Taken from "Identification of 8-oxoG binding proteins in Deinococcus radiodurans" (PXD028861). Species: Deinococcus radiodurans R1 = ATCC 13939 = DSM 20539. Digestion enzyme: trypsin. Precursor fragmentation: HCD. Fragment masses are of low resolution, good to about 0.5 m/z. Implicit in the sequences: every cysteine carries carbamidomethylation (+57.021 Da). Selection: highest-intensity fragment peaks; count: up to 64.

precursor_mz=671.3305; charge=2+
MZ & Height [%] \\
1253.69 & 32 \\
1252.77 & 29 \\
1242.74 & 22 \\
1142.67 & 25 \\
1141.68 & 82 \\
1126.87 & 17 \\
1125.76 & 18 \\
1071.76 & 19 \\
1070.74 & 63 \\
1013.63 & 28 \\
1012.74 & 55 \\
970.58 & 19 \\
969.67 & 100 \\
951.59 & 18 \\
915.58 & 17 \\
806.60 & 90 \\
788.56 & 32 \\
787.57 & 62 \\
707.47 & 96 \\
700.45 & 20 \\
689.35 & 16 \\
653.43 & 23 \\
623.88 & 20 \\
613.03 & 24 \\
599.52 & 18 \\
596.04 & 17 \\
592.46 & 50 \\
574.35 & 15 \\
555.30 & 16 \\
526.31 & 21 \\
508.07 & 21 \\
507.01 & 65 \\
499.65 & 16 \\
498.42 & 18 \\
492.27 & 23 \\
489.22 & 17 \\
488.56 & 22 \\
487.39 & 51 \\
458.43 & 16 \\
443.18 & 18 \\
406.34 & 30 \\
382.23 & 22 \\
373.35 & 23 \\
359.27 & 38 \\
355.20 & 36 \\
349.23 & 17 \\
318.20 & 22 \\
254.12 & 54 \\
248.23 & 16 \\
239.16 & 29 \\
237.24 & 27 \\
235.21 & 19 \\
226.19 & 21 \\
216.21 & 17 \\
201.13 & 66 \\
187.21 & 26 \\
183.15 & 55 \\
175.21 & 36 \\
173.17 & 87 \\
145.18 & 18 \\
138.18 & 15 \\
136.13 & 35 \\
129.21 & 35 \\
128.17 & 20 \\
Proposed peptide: VTATYVDADGTTK
Conf.: 0.99
Alternatives: nothing close
Elemental formula: C57H92N14O23
Calculated monoisotopic mass: 1340.6460 Da
Mass error: +0.4 ppm
Share of listed intensity explained: 43%
Bonds covered: 10 of 12
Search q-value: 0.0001
Organism: Deinococcus radiodurans
Observed mass: 1340.646 Da
Residues the ladder does not order: A8-D9, T12-K13
What each peak is:
m/z 969.67: y9
m/z 707.47: y7
m/z 806.60: y8
m/z 173.17: a2
m/z 1141.68: y11
m/z 201.13: b2
m/z 1070.74: y10
m/z 592.46: y6
m/z 129.21: y1-H2O
m/z 136.13: Y immonium
m/z 406.34: y4
m/z 1142.67: y11 M+1
m/z 373.35: b4
m/z 1242.74: y12
m/z 1071.76: y10 M+1
m/z 970.58: y9 M+1
m/z 951.59: y9-H2O
m/z 349.23: y3
m/z 248.23: y2